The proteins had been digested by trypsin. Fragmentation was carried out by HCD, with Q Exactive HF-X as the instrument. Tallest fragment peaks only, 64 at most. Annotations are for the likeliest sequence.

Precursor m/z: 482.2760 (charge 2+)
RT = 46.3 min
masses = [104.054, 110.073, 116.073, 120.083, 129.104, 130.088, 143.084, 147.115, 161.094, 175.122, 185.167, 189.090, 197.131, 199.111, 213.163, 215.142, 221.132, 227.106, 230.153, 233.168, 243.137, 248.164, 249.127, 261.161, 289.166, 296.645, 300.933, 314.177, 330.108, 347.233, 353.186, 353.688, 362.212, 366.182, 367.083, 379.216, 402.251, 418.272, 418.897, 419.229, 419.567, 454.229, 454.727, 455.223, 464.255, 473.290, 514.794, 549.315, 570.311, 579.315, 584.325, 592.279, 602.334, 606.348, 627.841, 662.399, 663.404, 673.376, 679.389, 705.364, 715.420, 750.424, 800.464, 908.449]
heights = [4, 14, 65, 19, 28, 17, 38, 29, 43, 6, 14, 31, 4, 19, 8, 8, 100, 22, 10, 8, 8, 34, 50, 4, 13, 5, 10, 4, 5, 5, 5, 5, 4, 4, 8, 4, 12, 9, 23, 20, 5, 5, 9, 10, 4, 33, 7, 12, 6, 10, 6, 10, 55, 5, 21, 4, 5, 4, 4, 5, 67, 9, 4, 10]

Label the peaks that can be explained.
  175.122 y1
  289.166 y3
  402.251 y4
  473.290 y5
  602.334 y6
  715.420 y7
  249.127 b2
  362.212 b3
  584.325 y6-H2O
  221.132 a2
  314.177 int IEA
  120.083 immonium F

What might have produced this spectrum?
TFIEALGGR
How sure: near certain
Likely co-fragmented peptide: STPELDHLMAVTK, 3+, precursor 481.26. Ions: y1 147.115, b2 189.090, y2 248.164, y3 347.233, y4 418.272, y5 549.315, y6 662.399